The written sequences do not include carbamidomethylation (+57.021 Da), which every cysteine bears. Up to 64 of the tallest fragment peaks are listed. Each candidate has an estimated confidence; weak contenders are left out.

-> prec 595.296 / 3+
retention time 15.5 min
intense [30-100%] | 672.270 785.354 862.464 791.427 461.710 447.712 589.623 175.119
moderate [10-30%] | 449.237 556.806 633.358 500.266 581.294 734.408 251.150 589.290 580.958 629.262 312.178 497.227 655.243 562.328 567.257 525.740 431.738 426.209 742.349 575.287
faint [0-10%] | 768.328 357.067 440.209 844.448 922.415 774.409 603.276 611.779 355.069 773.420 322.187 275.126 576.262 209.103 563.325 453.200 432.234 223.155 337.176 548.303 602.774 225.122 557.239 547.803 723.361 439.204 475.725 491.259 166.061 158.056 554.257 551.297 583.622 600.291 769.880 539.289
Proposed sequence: [+43.0058]-GGAGRDDLHAGTALHHR
Match confidence: 99%
Also possible: none close
Mods: carbamylation on the N-terminus; Molecular formula: C72H114N30O24; Monoisotopic mass: 1782.8622 Da; Backbone bonds with an ion: 12 of 16; From protein: POU domain, class 3, transcription factor 3 (POU3F3, P20264); Protein positions: 151-167; Taxon: Homo sapiens
Annotated peaks: {"158.056": "b2", "175.119": "y1", "209.103": "HA internal", "223.155": "LH-CO internal", "225.122": "y3++", "251.150": "LH internal", "275.126": "HH internal", "312.178": "y2", "322.187": "LHA internal", "431.738": "y8++", "449.237": "y3", "453.200": "b9-NH3++", "461.710": "b9++", "491.259": "y9-H2O++", "497.227": "b10++", "500.266": "y9++", "525.740": "b11++", "547.803": "y10-H2O++", "548.303": "y10-H2O++ 13C", "556.806": "y10++", "557.239": "b6", "567.257": "b12-H2O++", "576.262": "b12++", "589.290": "precursor-H2O+++", "589.623": "precursor-NH3+++", "602.774": "b13-H2O++", "603.276": "b13-H2O++ 13C", "611.779": "b13++", "633.358": "y5", "655.243": "b7-NH3", "672.270": "b7", "734.408": "y6", "768.328": "b8-NH3", "769.880": "y14-NH3++", "773.420": "y7-H2O", "785.354": "b8", "791.427": "y7", "844.448": "y8-H2O", "862.464": "y8", "922.415": "b9"}

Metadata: In terms of species, the sample is from Homo sapiens. Protease for the digest: trypsin. Fragmentation type: HCD.